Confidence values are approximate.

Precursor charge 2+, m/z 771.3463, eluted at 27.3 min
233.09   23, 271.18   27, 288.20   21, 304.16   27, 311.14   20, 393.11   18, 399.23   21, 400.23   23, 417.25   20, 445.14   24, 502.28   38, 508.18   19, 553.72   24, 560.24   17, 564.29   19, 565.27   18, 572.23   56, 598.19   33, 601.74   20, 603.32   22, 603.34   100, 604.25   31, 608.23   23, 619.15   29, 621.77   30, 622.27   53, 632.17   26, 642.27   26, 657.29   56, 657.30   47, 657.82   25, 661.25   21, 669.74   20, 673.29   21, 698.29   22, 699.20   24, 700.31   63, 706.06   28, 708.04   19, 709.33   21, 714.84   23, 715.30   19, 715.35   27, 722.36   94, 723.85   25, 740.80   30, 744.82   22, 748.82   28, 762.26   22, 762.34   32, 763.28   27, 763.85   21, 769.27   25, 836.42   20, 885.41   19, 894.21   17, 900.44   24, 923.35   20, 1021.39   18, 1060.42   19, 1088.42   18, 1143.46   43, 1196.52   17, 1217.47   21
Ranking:
1) IDAVY(ph)C(cam)HSVELR (confidence 99%)
Modifications: phosphorylation on Y5 and carbamidomethylation on C6; Elemental formula: C63H101N18O23PS; Calculated mass: 1540.6745 Da; Mass error: +2.3 ppm; Intensity explained: 29%; Backbone bonds with an ion: 7 of 11; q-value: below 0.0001; Species: Homo sapiens; Measured neutral mass: 1540.678 Da; Stretches of unproven order: I1-D2, C6-H7, S8-V9, L11-R12
Fragment ions: {"y2-NH3": 271.18, "y2": 288.20, "b4": 399.23, "y3": 417.25, "y8 2+": 572.23, "y5": 603.34, "y9 2+": 621.77, "y10 2+": 657.29, "precursor-H3PO4 2+": 722.36, "precursor-H2O 2+": 762.34, "y7": 900.44, "y8": 1143.46}

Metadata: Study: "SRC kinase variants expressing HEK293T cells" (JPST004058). Sample organism: Homo sapiens. The proteins were cleaved with trypsin.